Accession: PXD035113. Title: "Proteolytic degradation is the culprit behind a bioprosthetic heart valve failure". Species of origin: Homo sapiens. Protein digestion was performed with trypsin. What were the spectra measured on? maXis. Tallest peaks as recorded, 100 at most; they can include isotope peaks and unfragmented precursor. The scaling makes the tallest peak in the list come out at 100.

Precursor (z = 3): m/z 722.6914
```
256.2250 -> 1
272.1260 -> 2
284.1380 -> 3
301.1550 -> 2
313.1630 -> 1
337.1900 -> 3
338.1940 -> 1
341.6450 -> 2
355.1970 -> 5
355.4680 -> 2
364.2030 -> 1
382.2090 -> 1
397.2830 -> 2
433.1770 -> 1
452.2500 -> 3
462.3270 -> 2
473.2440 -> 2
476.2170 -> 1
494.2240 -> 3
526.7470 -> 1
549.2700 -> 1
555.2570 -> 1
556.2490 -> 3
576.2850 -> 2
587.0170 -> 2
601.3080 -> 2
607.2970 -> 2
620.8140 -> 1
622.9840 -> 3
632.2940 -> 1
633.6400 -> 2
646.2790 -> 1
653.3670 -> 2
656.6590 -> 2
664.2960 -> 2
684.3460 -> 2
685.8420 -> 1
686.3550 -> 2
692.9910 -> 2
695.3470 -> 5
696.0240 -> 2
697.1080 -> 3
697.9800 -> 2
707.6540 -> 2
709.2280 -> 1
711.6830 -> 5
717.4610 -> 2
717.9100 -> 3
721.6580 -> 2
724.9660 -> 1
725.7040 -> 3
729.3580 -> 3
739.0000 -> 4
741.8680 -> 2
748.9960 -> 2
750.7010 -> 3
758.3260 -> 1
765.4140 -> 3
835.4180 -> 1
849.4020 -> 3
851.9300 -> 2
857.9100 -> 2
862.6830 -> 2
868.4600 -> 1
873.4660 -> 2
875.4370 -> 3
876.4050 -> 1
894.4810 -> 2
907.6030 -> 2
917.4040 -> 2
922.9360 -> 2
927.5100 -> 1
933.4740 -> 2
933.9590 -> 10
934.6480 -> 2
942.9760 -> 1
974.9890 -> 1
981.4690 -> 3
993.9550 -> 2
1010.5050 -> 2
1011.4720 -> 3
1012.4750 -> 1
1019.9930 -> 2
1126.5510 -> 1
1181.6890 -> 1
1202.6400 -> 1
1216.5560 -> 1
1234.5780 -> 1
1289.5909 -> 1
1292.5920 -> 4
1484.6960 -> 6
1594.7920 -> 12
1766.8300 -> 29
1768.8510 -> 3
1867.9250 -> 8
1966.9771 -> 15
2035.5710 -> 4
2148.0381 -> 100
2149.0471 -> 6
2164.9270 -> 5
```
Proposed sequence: QATVGDINTERPGM(ox)LDFTGK (0.90)
PTMs: oxidation on M14
Molecular formula: C91H148N26O33S
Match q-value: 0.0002
Source protein: Acyl-CoA-binding protein (DBI, P07108)
Measured neutral mass: 2165.052 Da
Fragment ions: 452.2500 (y4), 284.1380 (y5^2), 981.4690 (y9), 684.3460 (y12^2), 1594.7920 (y14), 1766.8300 (y16), 933.4740 (y17^2), 1966.9771 (y18), 301.1550 (b3), 857.9100 (b16^2), 549.2700 (y5-18), 974.9890 (y18-18^2), 1010.5050 (y19-18^2), 382.2090 (b4-18), 1011.4720 (b10-18), 849.4020 (b16-17^2), 922.9360 (b17-17^2), 272.1260 (internal-VGD), 433.1770 (internal-GM(ox)LD), 1012.4750 (b10-18 13C)